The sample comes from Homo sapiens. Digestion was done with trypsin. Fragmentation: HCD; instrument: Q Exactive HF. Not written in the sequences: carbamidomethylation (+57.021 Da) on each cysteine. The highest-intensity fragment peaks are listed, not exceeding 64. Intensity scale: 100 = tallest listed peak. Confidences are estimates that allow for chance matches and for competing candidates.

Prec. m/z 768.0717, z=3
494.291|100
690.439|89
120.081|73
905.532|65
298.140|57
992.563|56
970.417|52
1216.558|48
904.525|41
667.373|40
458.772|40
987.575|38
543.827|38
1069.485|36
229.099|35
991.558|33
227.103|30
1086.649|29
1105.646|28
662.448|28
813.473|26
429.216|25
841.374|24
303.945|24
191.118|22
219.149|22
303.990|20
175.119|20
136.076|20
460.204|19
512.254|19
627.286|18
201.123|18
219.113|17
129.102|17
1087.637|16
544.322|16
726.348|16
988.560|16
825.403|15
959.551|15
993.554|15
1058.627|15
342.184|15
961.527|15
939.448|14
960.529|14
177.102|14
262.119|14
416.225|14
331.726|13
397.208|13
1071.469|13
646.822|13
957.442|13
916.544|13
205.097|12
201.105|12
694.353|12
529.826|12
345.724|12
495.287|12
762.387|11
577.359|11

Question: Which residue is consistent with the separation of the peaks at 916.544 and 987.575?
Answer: Gap of 71.031 observed, consistent with residue mass 71.037 for alanine (A).

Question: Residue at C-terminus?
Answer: K = lysine.

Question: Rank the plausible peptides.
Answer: RLHLGIPEAVFVEDVDSFMK (99%)

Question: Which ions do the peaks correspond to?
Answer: imm F 120.081, y1-H2O 129.102, internal PE 227.103, internal PEA 298.140, b6++ 345.724, internal GIPE 397.208, b8++ 458.772, b9++ 494.291, y4 512.254, b10++ 543.827, b5 577.359, y5 627.286, a6 662.448, b6 690.439, y6 726.348, precursor-NH3+++ 762.387, y7 841.374, b8 916.544, y8 970.417, b9 987.575, y9 1069.485, b10 1086.649, y10 1216.558

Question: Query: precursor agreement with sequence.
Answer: The calculated m/z equals 768.0682; accordingly, the error equals +4.6 ppm.

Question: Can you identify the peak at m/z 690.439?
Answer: m/z: 690.439 | Ion: b6 | Description: the first 6 residues (RLHLGI), charge 1+

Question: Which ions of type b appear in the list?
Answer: b5, b6, b8, b9 and b10.

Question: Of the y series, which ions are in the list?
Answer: y4, y5, y6, y7, y8, y9 and y10.